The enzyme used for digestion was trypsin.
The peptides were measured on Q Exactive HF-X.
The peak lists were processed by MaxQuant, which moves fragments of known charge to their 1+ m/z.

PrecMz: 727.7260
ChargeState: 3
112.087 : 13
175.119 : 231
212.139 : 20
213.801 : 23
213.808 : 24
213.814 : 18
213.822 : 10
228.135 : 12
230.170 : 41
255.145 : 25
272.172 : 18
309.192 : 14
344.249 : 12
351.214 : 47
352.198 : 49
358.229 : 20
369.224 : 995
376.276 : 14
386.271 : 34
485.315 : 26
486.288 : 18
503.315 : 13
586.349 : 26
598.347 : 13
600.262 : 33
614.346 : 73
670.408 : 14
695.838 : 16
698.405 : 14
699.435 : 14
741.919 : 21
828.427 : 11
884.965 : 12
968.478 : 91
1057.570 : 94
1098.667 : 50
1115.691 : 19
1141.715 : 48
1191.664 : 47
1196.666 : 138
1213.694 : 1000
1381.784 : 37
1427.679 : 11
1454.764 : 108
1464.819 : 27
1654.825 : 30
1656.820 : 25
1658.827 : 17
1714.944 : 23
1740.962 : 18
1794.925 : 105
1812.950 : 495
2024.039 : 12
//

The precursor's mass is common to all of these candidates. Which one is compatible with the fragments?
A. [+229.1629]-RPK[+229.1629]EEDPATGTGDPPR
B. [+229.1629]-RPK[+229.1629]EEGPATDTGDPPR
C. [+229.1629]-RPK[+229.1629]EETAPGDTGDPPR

Candidate A: [+229.1629]-RPK[+229.1629]EEDPATGTGDPPR.

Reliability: near certain, 99%
Peak assignments:
Imm-R-NH3	112.087
y1	175.119
tag ion	230.170
y2-NH3	255.145
y2	272.172
y3-H2O	351.214
y3-NH3	352.198
y3	369.224
b1	386.271
b4²⁺	485.315
b6-H2O²⁺	598.347
b9²⁺	741.919
internal PK[+229.1629]EED	828.427
y10	968.478
b5	1098.667
b6-NH3	1196.666
b6	1213.694
b8	1381.784
b9-H2O	1464.819
b13-H2O	1794.925
b13	1812.950